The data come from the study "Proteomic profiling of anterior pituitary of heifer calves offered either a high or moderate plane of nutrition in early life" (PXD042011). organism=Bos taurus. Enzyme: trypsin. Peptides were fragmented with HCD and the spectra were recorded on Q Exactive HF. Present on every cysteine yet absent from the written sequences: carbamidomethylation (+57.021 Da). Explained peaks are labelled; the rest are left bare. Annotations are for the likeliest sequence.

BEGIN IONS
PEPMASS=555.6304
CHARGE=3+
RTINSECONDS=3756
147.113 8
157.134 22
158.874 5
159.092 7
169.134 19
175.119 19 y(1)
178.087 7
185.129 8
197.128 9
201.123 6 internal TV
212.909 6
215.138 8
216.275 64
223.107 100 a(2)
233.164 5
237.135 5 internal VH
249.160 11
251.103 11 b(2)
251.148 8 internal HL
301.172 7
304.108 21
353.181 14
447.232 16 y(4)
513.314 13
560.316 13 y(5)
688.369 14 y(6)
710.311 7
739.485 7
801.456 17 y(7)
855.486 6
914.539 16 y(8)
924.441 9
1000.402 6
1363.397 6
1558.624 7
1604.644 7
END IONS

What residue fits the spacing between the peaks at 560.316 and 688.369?
The step is 128.053; glutamine (Q) has residue mass 128.059 and matches it.

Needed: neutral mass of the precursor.
Using (m/z − 1.00728) × 3, the mass is 1663.869 Da.

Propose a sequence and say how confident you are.
SYYTVHLLQLGNTR (99%)

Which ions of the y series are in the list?
y1, y4, y5, y6, y7 and y8.

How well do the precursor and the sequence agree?
The m/z calculates to 555.6300, so the error is +0.7 ppm.

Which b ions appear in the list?
b2.

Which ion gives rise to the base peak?
At m/z 223.107 the ion is a(2), which denotes the first 2 residues (SY), charge 1+, minus CO.